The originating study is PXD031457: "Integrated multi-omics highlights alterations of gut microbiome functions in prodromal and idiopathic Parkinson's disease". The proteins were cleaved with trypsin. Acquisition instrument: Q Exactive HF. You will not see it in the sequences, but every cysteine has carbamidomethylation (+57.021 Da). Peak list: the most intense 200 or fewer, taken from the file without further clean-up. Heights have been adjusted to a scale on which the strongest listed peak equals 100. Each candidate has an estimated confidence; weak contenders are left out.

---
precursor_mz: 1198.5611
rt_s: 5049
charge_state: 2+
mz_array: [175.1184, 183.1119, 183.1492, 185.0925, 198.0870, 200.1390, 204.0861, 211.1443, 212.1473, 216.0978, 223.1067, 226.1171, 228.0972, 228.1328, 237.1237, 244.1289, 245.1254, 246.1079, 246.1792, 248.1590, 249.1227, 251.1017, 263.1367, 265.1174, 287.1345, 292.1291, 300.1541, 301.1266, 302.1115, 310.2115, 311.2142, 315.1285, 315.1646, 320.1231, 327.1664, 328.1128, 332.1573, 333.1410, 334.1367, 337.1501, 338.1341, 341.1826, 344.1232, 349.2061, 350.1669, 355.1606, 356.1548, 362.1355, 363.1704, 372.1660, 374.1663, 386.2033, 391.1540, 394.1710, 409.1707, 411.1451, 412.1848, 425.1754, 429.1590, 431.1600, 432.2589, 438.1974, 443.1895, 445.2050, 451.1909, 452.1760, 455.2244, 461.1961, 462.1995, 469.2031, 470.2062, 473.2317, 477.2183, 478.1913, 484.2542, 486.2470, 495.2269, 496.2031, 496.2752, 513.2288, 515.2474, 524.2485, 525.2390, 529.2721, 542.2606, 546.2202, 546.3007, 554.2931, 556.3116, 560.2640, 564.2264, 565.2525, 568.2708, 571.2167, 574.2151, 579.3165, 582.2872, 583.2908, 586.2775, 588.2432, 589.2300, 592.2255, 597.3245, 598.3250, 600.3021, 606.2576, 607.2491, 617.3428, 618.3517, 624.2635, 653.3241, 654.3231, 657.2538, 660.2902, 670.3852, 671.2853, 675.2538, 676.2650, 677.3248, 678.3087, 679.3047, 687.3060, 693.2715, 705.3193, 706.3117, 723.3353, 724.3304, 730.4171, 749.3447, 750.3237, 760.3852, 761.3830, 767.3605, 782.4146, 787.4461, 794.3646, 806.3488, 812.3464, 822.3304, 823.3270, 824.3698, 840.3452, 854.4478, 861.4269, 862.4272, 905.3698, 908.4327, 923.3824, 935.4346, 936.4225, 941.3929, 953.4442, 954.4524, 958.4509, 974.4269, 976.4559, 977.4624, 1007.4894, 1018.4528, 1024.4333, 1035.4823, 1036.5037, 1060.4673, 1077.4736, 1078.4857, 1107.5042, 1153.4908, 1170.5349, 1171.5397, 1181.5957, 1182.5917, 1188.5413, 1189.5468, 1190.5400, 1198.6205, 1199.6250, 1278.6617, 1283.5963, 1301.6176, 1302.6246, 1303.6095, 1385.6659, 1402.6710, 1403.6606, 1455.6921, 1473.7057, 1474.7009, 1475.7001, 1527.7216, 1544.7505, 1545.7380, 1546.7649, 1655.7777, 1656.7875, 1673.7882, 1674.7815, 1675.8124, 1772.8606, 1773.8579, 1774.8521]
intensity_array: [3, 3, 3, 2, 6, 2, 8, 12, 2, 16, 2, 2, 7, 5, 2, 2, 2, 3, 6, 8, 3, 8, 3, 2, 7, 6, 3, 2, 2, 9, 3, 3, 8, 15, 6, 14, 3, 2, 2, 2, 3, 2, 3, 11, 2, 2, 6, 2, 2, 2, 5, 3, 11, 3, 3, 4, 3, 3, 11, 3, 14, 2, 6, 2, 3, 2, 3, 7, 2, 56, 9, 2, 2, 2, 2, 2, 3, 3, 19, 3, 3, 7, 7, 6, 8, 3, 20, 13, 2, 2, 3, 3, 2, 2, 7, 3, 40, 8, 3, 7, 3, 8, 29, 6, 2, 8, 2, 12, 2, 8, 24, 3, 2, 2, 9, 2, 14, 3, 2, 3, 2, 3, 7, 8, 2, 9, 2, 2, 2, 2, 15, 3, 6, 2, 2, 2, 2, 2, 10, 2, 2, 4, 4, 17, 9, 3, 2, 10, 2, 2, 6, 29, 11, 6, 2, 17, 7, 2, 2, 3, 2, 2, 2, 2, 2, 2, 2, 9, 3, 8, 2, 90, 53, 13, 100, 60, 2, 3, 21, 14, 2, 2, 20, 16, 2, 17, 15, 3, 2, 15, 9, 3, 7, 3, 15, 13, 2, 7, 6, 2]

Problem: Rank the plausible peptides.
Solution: YSSASQVEAATLPDDTYTFTTK, 0.99

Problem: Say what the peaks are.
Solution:
248.16  y2
349.21  y3
496.28  y4
597.32  y5
760.39  y6
861.43  y7
976.46  y8
1188.54  y10
1301.62  y11
1402.67  y12
1473.71  y13
1544.75  y14
1673.79  y15
1772.86  y16
251.10  b2
338.13  b3
409.17  b4
496.20  b5
624.26  b6
723.34  b7
579.32  y5-H2O
958.45  y8-H2O
1170.53  y10-H2O
1283.60  y11-H2O
1455.69  y13-H2O
1527.72  y14-NH3
1655.78  y15-H2O
320.12  b3-H2O
391.15  b4-H2O
478.19  b5-H2O
606.26  b6-H2O
705.32  b7-H2O
706.31  b7-NH3
1077.47  b11-H2O
223.11  a2
183.15  internal LP-CO
198.09  internal SQ-H2O
200.14  internal QV-CO
211.14  internal LP
216.10  internal SQ
226.12  internal AAT-H2O
228.10  internal SSA-H2O
228.13  internal QV
237.12  internal TY-CO
244.13  internal AAT
246.11  internal SSA
249.12  internal TF
265.12  internal TY
287.13  internal ASQ
300.15  internal VEA
315.16  internal SQV
328.11  internal PDD
333.14  internal SSAS
374.17  internal SASQ
386.20  internal ASQV
412.18  internal YTF
429.16  internal PDDT
592.23  internal PDDTY
693.27  internal PDDTYT
212.15  internal LP M+1
598.33  y5 M+1
761.38  y6 M+1
862.43  y7 M+1
977.46  y8 M+1
1078.49  b11-H2O M+1
1171.54  y10-H2O M+1
1189.55  y10 M+1
1190.54  y10 M+2
1302.62  y11 M+1
1474.70  y13 M+1
1475.70  y13 M+2
1656.79  y15-H2O M+1
1674.78  y15 M+1
1773.86  y16 M+1
1774.85  y16 M+2

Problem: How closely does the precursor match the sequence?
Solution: The calculated m/z equals 1198.5606; accordingly, the error equals +0.4 ppm.

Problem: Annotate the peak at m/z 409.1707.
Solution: Identity of m/z 409.1707: b4 - the first 4 residues (YSSA), charge 1+.